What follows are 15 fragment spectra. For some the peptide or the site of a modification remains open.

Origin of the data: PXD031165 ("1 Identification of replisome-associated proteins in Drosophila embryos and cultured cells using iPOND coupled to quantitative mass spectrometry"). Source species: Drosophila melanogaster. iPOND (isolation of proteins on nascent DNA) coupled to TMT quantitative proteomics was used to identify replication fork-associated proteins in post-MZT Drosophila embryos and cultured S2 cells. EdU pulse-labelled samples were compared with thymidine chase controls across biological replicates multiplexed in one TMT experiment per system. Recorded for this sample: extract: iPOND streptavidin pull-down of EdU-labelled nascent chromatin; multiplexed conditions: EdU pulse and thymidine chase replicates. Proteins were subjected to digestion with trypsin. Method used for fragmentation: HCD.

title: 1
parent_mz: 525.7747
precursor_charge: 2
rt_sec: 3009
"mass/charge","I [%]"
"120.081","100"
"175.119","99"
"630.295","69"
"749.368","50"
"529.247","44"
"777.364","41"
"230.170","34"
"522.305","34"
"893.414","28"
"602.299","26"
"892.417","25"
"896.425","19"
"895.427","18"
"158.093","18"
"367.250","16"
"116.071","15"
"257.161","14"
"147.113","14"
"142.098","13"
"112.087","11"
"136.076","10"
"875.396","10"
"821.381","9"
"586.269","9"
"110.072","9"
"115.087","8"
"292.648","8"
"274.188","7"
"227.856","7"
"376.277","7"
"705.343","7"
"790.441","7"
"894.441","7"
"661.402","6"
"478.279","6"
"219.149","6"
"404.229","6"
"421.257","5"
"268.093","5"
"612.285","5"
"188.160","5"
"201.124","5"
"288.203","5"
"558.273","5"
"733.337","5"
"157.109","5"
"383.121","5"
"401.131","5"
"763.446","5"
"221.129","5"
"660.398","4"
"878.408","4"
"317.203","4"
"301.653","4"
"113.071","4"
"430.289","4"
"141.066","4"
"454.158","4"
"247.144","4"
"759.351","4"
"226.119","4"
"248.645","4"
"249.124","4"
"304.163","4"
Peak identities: immonium R-NH3 112.09, immonium F 120.08, y1-H2O+ 157.11, y1-NH3+ 158.09, y1+ 175.12, int FV-CO 219.15, int TF-CO 221.13, whole tag 230.17, int FV 247.14, int TF 249.12, y2-NH3+ 257.16, y2+ 274.19, y5-NH3++ 301.65, b1+ 317.20, y3+ 421.26, y4+ 522.31, b3+ 529.25, y5-NH3+ 602.30, b4-H2O+ 612.29, b4+ 630.30, a5+ 749.37, b5-H2O+ 759.35, b5+ 777.36
Candidate: (tmt)-SDD(-h2o)TFVR, 0.55 / (tmt)-SD(-h2o)DTFVR, 0.30
From protein: LD07532p (wal, Q7KLW5)
Protein's organism: Drosophila melanogaster

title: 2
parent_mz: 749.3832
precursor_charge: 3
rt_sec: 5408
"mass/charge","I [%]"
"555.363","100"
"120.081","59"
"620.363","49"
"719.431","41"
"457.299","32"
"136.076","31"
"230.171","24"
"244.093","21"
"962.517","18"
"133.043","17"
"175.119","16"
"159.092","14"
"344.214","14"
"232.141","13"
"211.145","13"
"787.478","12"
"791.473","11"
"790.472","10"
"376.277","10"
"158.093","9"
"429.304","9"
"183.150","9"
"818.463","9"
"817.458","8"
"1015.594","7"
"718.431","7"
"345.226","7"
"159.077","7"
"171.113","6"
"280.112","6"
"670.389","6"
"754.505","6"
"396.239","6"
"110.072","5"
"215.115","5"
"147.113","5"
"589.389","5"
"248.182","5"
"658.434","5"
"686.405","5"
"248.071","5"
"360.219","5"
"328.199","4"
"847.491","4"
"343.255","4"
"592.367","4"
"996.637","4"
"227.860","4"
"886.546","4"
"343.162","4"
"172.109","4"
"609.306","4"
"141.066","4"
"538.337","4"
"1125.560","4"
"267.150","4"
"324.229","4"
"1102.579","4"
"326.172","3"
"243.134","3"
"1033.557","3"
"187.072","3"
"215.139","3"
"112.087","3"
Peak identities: immonium R-NH3 112.09, immonium F 120.08, immonium C(cam) 133.04, immonium Y 136.08, int AS-H2O 141.07, y1-NH3+ 158.09, int AS 159.08, int VA 171.11, y1+ 175.12, int PL-CO 183.15, int DA 187.07, int PL 211.15, y2-NH3+ 215.12, whole tag 230.17, y2+ 232.14, int AGD 244.09, int SC(cam) 248.07, int PLL 324.23, int DPL 326.17, y3-NH3+ 328.20, int VAGD 343.16, b1+ 344.21, y3+ 345.23, a2+ 429.30, b2+ 457.30, y5-NH3+ 538.34, y5+ 555.36, a3+ 592.37, b3+ 620.36, y6+ 670.39, b4+ 719.43, b5+ 790.47, b5+ isotope 791.47, y7+ 817.46, y7+ isotope 818.46, b6+ 847.49, b7+ 962.52, b8+ 1033.56, b9-H2O+ 1102.58
Candidate: (tmt)-NLYVAGDASC(cam)FFDPLLGR with an M+2 precursor, 0.99

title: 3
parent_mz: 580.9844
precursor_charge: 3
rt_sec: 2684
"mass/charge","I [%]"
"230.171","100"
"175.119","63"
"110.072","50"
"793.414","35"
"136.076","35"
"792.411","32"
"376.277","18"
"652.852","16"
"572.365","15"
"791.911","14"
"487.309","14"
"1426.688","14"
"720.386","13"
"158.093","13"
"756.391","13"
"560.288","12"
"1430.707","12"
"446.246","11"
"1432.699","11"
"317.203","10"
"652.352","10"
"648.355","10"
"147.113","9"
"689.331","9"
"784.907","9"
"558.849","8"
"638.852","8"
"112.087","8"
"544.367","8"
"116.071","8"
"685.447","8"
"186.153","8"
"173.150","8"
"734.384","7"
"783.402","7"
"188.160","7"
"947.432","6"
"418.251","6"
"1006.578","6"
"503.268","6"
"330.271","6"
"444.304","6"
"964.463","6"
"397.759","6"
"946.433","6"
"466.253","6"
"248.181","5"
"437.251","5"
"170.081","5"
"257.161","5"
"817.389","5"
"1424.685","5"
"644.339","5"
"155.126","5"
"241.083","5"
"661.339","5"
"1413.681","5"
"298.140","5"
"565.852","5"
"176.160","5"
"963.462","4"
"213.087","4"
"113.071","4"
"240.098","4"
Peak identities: immonium R-NH3 112.09, immonium Y 136.08, y1-NH3+ 158.09, y1+ 175.12, whole tag 230.17, y2-NH3+ 257.16, b1+ 317.20, y4++ 397.76, a2+ 418.25, y3+ 437.25, b2+ 446.25, b3+ 560.29, y8-H2O++ 638.85, b7++ 652.35, b7++ isotope 652.85, a4+ 661.34, b4+ 689.33, b5+ 817.39, b6+ 946.43, b6+ isotope 947.43
Candidate: (tmt)-SENEQEK(tmt)YVR with an M+1 precursor, 0.99
From protein: RE70333p (cg1316, Q9VZE4)
Protein's organism: Drosophila melanogaster

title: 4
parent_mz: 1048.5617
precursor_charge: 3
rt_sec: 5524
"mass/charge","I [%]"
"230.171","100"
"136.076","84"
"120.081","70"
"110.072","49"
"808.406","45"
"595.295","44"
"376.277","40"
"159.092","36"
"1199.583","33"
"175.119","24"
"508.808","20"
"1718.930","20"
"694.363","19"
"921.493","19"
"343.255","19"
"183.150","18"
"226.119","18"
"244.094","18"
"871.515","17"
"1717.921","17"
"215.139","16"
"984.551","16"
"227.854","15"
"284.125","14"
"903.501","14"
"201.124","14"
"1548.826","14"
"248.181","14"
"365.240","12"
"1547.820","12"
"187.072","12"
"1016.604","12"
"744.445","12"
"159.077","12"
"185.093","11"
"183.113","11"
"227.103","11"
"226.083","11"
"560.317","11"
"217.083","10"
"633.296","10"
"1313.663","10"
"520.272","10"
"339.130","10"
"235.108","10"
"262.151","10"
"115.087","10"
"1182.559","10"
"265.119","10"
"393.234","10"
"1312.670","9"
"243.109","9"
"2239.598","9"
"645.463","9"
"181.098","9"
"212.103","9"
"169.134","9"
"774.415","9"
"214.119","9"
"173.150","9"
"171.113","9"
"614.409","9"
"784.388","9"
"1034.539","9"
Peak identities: immonium Y 136.08, whole tag 230.17, a1+ 365.24, y1+ 376.28, b1+ 393.23, y6++ 508.81, b3+ 595.30, y3+ 645.46, b4+ 694.36, y11++ 774.42, b5+ 808.41, y5-NH3+ 871.52, b6+ 921.49, y6+ 1016.60, b8-NH3+ 1182.56, b8+ 1199.58, b9+ 1312.67, b9+ isotope 1313.66, y11+ 1547.82, y11+ isotope 1548.83, y13+ 1717.92, y13+ isotope 1718.93
Candidate: (tmt)-YSDVNLYDLLGISLESDQNEIRK(tmt) with an M+1 precursor, 0.99
From protein: DnaJ homolog subfamily C member 17 (Dmel\CG17187, Q9VGR0)
Protein's organism: Drosophila melanogaster

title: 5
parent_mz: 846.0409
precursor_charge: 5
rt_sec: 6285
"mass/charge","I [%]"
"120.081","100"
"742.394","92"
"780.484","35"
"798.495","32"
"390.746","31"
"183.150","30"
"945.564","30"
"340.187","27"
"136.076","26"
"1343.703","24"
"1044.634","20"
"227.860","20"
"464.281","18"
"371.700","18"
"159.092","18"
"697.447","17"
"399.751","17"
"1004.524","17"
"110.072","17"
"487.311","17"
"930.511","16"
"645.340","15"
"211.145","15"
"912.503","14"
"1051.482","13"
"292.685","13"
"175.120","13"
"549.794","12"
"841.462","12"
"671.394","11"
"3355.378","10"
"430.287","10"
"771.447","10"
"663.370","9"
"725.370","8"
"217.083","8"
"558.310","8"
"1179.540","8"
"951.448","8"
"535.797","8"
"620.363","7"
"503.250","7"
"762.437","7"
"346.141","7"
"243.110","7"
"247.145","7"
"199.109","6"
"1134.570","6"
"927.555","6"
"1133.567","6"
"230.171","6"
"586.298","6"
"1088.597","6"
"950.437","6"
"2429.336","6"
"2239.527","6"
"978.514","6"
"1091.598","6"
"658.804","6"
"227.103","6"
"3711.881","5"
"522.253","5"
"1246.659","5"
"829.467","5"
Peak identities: immonium F 120.08, immonium Y 136.08, y1+ 175.12, int PL-CO 183.15, int PE-CO 199.11, int PL 211.15, int SE 217.08, int PE 227.10, whole tag 230.17, int FV 247.15, int ELP 340.19, y6++ 371.70, b2+ 430.29, b3+ 487.31, int PIEY 503.25, y5+ 645.34, b5+ 697.45, y6-NH3+ 725.37, y6+ 742.39, b6-H2O+ 780.48, b6+ 798.50, y7+ 841.46, b7-H2O+ 927.56, b7+ 945.56, y8+ 1004.52, b8+ 1044.63, y9+ 1133.57, y9+ isotope 1134.57, y10+ 1246.66, y11+ 1343.70
Candidate: (tmt)-SIGPLTFVFTGSGNVSQGAQEVFSELPIEYVPPEMLR with an M+1 precursor, 0.90

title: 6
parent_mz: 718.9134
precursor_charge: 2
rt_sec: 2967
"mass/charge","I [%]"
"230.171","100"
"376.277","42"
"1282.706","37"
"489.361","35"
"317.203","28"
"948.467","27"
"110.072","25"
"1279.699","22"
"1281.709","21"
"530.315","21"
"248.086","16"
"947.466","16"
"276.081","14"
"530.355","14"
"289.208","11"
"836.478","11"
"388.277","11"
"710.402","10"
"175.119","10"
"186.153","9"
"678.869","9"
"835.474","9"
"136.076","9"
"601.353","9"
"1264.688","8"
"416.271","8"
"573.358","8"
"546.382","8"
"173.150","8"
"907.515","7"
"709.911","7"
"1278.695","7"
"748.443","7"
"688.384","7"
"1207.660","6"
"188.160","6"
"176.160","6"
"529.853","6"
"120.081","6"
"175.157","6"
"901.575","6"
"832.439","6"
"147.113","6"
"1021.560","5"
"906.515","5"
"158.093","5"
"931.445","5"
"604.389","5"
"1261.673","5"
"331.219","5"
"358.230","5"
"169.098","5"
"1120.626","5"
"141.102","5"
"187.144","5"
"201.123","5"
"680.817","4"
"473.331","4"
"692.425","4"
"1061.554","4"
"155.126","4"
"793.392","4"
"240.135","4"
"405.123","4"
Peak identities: whole tag 230.17, a1+ 289.21, b1+ 317.20, y1+ 376.28, a2+ 388.28, b2+ 416.27, y2+ 489.36, b3+ 530.32, a4+ 573.36, b4+ 601.35, y3+ 604.39, b5+ 688.38, y5+ 748.44, b7+ 832.44, y6+ 835.47, y6+ isotope 836.48, y7+ 906.52, y7+ isotope 907.52, b8+ 947.47, b8+ isotope 948.47
Candidate: (tmt)-SVNASGSDLK(tmt) with an M+1 precursor, 0.99
From protein: Myb protein (Myb, P04197)
Protein's organism: Drosophila melanogaster

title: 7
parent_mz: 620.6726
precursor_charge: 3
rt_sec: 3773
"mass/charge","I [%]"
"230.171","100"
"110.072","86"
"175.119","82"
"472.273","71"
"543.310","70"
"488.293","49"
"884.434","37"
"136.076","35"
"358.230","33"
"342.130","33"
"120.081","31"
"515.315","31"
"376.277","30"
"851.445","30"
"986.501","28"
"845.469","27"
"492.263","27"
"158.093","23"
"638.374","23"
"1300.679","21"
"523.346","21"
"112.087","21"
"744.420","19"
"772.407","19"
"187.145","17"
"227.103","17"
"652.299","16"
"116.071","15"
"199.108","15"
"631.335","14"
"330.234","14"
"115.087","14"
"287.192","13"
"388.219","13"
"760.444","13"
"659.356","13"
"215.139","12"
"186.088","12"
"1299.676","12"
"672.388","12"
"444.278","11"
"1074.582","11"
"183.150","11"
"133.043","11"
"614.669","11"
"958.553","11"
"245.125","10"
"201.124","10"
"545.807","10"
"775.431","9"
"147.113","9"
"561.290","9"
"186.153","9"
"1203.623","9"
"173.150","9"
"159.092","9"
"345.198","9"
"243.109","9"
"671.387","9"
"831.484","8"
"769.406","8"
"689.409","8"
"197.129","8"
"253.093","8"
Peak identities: immonium R-NH3 112.09, y1-NH3+ 158.09, y1+ 175.12, whole tag 230.17, y2-NH3+ 245.13, b1+ 287.19, a2+ 330.23, int PED 342.13, b2+ 358.23, a3+ 444.28, b3+ 472.27, y8++ 488.29, y4+ 492.26, a4+ 515.32, b4+ 543.31, y9++ 545.81, parent-NH3+++ 614.67, y5-NH3+ 631.34, y6-NH3+ 744.42, b6+ 769.41, y7-NH3+ 845.47, b7+ 884.43, y8-NH3+ 958.55, y11-NH3+ 1299.68, y11-NH3+ isotope 1300.68
Candidate: (tmt)-GANAPEDLTLRMVSR with an M+1 precursor, 0.99
From protein: Trifunctional enzyme subunit alpha, mitochondrial (Mtpalpha, Q9V397)
Protein's organism: Drosophila melanogaster

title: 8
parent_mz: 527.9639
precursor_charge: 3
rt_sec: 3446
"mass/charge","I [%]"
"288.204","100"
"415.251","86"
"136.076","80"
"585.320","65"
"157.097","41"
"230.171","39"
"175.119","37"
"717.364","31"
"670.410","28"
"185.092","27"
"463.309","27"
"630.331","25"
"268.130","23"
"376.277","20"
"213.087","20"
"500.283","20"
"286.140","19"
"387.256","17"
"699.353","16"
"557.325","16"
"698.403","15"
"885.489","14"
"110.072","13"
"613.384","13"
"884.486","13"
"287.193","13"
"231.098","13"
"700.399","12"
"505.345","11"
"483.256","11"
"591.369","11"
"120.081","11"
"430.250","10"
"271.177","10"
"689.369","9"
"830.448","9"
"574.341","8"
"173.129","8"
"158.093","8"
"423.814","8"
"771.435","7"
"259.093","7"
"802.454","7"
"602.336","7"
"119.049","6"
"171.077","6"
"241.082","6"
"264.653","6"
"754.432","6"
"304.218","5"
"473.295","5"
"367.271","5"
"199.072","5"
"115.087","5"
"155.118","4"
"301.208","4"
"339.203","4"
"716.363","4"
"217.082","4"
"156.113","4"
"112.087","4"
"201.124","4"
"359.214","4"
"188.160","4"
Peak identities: immonium R-NH3 112.09, y1-NH3+ 158.09, y1+ 175.12, whole tag 230.17, int P(ox)AT-H2O 268.13, y2-NH3+ 271.18, int P(ox)AT 286.14, b1+ 287.19, y2+ 288.20, a2+ 387.26, b2+ 415.25, y4-NH3+ 483.26, y4+ 500.28, a4+ 557.33, b4+ 585.32, a5+ 670.41, b5+ 698.40, y6+ 700.40, y7+ 771.44, y8+ 884.49, y8+ isotope 885.49
Candidate: (tmt)-GQP(ox)GLP(ox)ATVPDIR, 0.75

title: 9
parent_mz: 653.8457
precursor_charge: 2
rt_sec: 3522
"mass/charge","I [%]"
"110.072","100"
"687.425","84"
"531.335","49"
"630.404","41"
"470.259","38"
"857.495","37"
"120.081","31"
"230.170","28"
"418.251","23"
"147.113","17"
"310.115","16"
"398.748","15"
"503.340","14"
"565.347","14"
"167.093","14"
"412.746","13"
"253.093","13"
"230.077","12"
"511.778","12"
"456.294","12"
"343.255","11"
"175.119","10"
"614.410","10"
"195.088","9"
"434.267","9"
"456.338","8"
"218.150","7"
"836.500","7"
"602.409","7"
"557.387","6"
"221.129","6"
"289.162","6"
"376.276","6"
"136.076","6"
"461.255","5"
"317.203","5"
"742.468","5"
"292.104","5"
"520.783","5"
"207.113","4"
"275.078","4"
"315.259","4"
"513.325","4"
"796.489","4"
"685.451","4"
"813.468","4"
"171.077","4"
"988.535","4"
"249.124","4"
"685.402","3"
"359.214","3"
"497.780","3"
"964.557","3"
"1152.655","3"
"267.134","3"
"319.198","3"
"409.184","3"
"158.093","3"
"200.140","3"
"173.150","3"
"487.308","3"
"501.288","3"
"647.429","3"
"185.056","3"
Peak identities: immonium H 110.07, immonium F 120.08, int GH-CO 167.09, int GH 195.09, whole tag 230.17, y2-H2O+ 249.12, int HD 253.09, y2+ 267.13, int GHD 310.12, b1+ 317.20, int VGHD 409.18, b6++ 412.75, b2+ 418.25, b7-H2O++ 461.26, b7++ 470.26, a3+ 503.34, b8-H2O++ 511.78, b3-H2O+ 513.33, b8++ 520.78, b3+ 531.34, a4+ 602.41, b4+ 630.40, b5+ 687.43
Candidate: (tmt)-STLVGHDTFT, 0.99
From protein: Streptavidin (P22629)
Protein's organism: Streptomyces avidinii

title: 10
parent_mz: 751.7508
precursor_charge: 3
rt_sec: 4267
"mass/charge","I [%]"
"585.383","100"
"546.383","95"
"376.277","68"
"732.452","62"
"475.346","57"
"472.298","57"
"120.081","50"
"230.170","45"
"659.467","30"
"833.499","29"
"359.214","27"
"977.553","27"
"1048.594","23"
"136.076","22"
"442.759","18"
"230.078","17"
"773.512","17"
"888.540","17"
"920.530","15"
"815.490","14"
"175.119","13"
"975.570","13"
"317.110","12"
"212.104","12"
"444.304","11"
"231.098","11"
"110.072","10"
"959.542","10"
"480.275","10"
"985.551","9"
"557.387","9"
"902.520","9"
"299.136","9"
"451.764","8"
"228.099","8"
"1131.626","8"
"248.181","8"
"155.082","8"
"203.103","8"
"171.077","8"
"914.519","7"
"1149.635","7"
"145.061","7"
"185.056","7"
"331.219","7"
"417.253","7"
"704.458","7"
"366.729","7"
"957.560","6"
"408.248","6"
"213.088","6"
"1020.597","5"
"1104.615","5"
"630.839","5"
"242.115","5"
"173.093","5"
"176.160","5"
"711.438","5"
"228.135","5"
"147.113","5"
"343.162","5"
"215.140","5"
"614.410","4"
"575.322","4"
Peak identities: immonium F 120.08, int SG 145.06, int AT-H2O 155.08, int AT 173.09, int TE-CO 203.10, int TE-H2O 213.09, int NI 228.14, int N(deam)N 230.08, whole tag 230.17, int TE 231.10, int SN(deam)N 317.11, a1+ 331.22, int N(deam)NI 343.16, b1+ 359.21, y1+ 376.28, a2+ 444.30, b2+ 472.30, y2+ 475.35, y3+ 546.38, a3+ 557.39, b3+ 585.38, y4+ 659.47, a4+ 704.46, b4+ 732.45, y5+ 773.51, b5-H2O+ 815.49, b5+ 833.50, y6+ 888.54, b6-H2O+ 902.52, b6+ 920.53, y7-H2O+ 957.56, b7-H2O+ 959.54, y7+ 975.57, b7+ 977.55, a8+ 1020.60, b8+ 1048.59, y8+ 1104.62, b9-H2O+ 1131.63, b9+ 1149.64
Candidate: (tmt)-EIIFTSGATESN(deam)NIAVK(tmt), 0.95
From protein: Cysteine desulfurase, mitochondrial (Nfs1, Q9VKD3)
Protein's organism: Drosophila melanogaster

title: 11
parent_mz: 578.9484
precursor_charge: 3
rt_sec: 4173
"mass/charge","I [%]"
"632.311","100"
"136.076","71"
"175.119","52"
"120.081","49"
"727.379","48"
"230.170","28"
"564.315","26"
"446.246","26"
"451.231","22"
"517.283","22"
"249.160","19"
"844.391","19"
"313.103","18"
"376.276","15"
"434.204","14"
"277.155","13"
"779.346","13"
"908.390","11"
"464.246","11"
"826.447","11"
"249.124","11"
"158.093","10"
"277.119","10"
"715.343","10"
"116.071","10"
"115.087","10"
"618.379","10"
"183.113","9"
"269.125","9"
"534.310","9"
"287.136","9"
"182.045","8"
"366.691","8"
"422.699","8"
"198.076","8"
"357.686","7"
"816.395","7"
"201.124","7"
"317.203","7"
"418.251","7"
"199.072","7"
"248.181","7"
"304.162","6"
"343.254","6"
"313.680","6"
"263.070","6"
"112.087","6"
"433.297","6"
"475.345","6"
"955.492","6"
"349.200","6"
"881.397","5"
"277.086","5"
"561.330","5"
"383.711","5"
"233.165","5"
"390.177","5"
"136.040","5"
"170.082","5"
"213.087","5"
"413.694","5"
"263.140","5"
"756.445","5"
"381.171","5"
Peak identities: immonium R-NH3 112.09, immonium F 120.08, immonium Y 136.08, y1-NH3+ 158.09, y1+ 175.12, whole tag 230.17, int FE-CO 249.12, int YL-CO 249.16, int DM(ox) 263.07, int VY 263.14, int M(ox)E 277.09, int FE 277.12, int YL 277.16, y2-NH3+ 287.14, y2+ 304.16, b1+ 317.20, a2+ 418.25, y3-NH3+ 434.20, b2+ 446.25, y3+ 451.23, b3+ 517.28, y4+ 564.32, b4+ 632.31, b5-CH4SO+ 715.34, y5+ 727.38, b5+ 779.35, y6+ 826.45, b6-CH4SO+ 844.39, b6+ 908.39, y7+ 955.49
Candidate: (tmt)-SEADM(ox)EVYLFER with an M+1 precursor, 0.99
From protein: LD06441p (mRpS35, Q9VZX6)
Protein's organism: Drosophila melanogaster

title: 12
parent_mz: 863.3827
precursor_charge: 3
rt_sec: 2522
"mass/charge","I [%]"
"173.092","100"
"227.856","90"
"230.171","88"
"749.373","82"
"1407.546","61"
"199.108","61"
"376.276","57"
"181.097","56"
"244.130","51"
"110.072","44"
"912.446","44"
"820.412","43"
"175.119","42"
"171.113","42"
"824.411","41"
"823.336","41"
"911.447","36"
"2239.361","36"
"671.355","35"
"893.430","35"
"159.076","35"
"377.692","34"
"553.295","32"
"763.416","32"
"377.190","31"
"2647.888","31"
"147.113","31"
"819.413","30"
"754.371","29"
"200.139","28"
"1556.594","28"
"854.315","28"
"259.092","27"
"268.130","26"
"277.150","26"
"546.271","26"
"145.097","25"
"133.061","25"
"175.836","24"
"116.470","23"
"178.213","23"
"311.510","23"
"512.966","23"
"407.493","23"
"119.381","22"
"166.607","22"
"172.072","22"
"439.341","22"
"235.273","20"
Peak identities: immonium H 110.07, y1+ 175.12, whole tag 230.17, b3++ 277.15, b5++ 377.19, b5++ isotope 377.69, b9-H2O++ 546.27, b3+ 553.30, y7+ 823.34, b6+ 824.41, b7-H2O+ 893.43, b7+ 911.45, b7+ isotope 912.45, y12+ 1407.55
Candidate: (tmt)-HADAEASPTAPEDQDSGQSEC(cam)R with an M+1 precursor, 0.85
From protein: Histone-lysine N-methyltransferase Set2 (Set2, Q9VYD1)
Protein's organism: Drosophila melanogaster

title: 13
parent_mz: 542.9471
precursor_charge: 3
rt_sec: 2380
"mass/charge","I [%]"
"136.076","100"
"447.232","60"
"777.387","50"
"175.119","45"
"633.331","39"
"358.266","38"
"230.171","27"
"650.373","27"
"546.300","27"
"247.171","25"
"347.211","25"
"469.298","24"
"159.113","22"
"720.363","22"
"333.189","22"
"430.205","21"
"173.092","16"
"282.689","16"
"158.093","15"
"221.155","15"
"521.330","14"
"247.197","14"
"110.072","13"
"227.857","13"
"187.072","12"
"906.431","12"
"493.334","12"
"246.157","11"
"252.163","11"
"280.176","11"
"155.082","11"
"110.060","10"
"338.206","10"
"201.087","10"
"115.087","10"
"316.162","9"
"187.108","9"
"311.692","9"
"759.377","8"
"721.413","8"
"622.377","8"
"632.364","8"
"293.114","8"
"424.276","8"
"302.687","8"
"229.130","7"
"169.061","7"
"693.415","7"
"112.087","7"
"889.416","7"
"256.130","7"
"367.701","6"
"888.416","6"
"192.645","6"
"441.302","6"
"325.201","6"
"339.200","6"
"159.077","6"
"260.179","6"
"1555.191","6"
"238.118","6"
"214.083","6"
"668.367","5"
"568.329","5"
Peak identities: immonium R-NH3 112.09, immonium Y 136.08, y1-NH3+ 158.09, int SA 159.08, int SV-CO 159.11, int EG-H2O 169.06, int EA-CO 173.09, y1+ 175.12, int EG 187.07, int SV 187.11, int EA 201.09, y2-NH3+ 229.13, whole tag 230.17, y2+ 246.16, b2-H2O++ 252.16, int YE 293.11, y3-NH3+ 316.16, y3+ 333.19, b1+ 358.27, y4-NH3+ 430.21, y4+ 447.23, a2+ 493.33, b2+ 521.33, y5+ 546.30, a3+ 622.38, b3-H2O+ 632.36, y6+ 633.33, b3+ 650.37, a4+ 693.42, y7+ 720.36, b4+ 721.41, y8-H2O+ 759.38, y8+ 777.39, y9-H2O+ 888.42, y9-H2O+ isotope 889.42, y9+ 906.43
Candidate: (tmt)-KYEAEGSSVNSAR, 0.90 / K(tmt)YEAEGSSVNSAR, 0.05
From protein: Blanks (blanks, Q9VRL8)
Protein's organism: Drosophila melanogaster

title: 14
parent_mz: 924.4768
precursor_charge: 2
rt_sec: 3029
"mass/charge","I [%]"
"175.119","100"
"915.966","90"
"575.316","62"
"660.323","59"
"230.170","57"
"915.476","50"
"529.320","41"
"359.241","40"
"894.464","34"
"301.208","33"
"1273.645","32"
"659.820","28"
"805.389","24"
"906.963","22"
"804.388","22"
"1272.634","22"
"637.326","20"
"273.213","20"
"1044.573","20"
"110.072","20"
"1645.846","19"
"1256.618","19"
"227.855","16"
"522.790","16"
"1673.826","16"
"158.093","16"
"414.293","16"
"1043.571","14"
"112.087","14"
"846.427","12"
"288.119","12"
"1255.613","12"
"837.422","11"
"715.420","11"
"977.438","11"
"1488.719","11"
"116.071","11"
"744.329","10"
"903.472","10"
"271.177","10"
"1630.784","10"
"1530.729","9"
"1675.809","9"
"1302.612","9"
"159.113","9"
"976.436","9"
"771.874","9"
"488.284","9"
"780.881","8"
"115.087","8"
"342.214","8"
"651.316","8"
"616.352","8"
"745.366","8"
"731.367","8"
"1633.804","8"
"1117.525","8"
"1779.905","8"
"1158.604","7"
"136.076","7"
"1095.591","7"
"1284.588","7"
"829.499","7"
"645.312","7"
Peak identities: immonium R-NH3 112.09, y1-NH3+ 158.09, y1+ 175.12, whole tag 230.17, y2-NH3+ 271.18, a1+ 273.21, int SEA 288.12, b1+ 301.21, y3-NH3+ 342.21, y3+ 359.24, b2+ 414.29, y4+ 488.28, b3+ 529.32, y5+ 575.32, b4+ 616.35, y12++ 659.82, y12++ isotope 660.32, b5+ 715.42, b13-NH3++ 771.87, y7+ 804.39, y7+ isotope 805.39, y9+ 976.44, y9+ isotope 977.44, b8+ 1043.57, b8+ isotope 1044.57, b10-NH3+ 1255.61, b10-NH3+ isotope 1256.62, b10+ 1272.63, b10+ isotope 1273.65, b12+ 1488.72
Candidate: (tmt)-AIDSVRGDNDSEALR with an M+1 precursor, 0.99
From protein: MICOS complex subunit Mic60 (Mitofilin, P91928)
Protein's organism: Drosophila melanogaster

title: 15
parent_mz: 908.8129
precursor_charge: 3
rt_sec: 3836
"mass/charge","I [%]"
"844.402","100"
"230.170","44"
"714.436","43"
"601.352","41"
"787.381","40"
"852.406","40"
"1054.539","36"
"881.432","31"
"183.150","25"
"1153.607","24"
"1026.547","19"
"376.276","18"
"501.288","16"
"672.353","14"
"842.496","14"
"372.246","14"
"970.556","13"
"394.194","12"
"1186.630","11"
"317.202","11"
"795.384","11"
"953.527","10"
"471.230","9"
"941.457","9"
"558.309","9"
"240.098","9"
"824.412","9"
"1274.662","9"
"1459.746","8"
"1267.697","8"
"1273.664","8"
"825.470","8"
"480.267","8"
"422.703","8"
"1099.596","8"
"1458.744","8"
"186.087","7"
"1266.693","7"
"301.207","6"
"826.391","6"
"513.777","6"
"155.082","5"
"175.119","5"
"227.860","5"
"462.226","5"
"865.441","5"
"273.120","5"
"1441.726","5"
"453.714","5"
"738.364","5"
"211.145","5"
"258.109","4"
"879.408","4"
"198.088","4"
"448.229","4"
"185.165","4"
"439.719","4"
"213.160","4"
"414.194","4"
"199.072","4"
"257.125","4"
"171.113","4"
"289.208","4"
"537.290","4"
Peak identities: int GP 155.08, int LG 171.11, int PI-CO 183.15, int IV-CO 185.17, int GQ 186.09, int PI 211.15, int IV 213.16, whole tag 230.17, int EQ-H2O 240.10, int QQ 257.13, int EQ 258.11, int GQS 273.12, b1+ 301.21, b2+ 372.25, y1+ 376.28, b3+ 501.29, b4+ 558.31, y4+ 601.35, b5+ 672.35, y5+ 714.44, b6+ 787.38, y6-NH3+ 825.47, b7-H2O+ 826.39, y6+ 842.50, b7+ 844.40, b8+ 941.46, y7-NH3+ 953.53, y7+ 970.56, a9+ 1026.55, b9+ 1054.54, y8+ 1099.60, b10+ 1153.61, y9+ 1186.63, b11+ 1266.69, b11+ isotope 1267.70, y10+ 1273.66, y10+ isotope 1274.66, y12-NH3+ 1441.73, y12+ 1458.74, y12+ isotope 1459.75
Candidate: (tmt)-AAEGNDGPIVLGQSSEQQLD(-h2o)GAK(tmt), 0.85
From protein: LD34461p (Tom20, Q95RF6)
Protein's organism: Drosophila melanogaster